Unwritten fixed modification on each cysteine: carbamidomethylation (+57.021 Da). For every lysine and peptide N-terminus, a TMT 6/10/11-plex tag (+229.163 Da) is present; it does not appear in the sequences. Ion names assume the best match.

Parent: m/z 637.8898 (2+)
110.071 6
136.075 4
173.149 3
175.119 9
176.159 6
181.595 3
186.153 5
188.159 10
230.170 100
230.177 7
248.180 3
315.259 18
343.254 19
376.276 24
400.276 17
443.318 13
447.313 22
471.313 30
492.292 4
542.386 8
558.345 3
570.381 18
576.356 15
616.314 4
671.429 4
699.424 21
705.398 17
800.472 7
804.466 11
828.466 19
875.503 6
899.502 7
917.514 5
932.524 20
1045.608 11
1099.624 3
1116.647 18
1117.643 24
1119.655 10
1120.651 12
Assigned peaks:
| m/z | ion |
|---|---|
| 376.276 | y1 |
| 447.313 | y2 |
| 576.356 | y3 |
| 705.398 | y4 |
| 804.466 | y5 |
| 875.503 | y6 |
| 932.524 | y7 |
| 343.254 | b1 |
| 400.276 | b2 |
| 471.313 | b3 |
| 570.381 | b4 |
| 699.424 | b5 |
| 828.466 | b6 |
| 899.502 | b7 |
| 558.345 | y3-H2O |
| 315.259 | a1 |
| 443.318 | a3 |
| 542.386 | a4 |
| 671.429 | a5 |
| 800.472 | a6 |
| 230.170 | tag ion |
Match: LGAVEEAK
Confidence: 99%
Modified residues: only the fixed ones
Formula: C51[13C]8H101N11[15N]2O17
Monoisotopic mass: 1273.7647 Da
Share of listed intensity explained: 73%
Cleavages seen: 7 of 7
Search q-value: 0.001
Precursor neutral mass: 1273.765 Da
Termini: one end was not made by the enzyme
Residues whose order the peaks leave open: none

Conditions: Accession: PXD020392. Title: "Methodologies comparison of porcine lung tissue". Organism(s): Sus scrofa domesticus. Conditions of this sample: material: lung tissue; tmt mix: control and hydrogen sulfide inhalation lung samples; fraction: fraction 4. The protease used was trypsin. The instrument was Orbitrap Fusion Lumos, and the fragmentation method was HCD.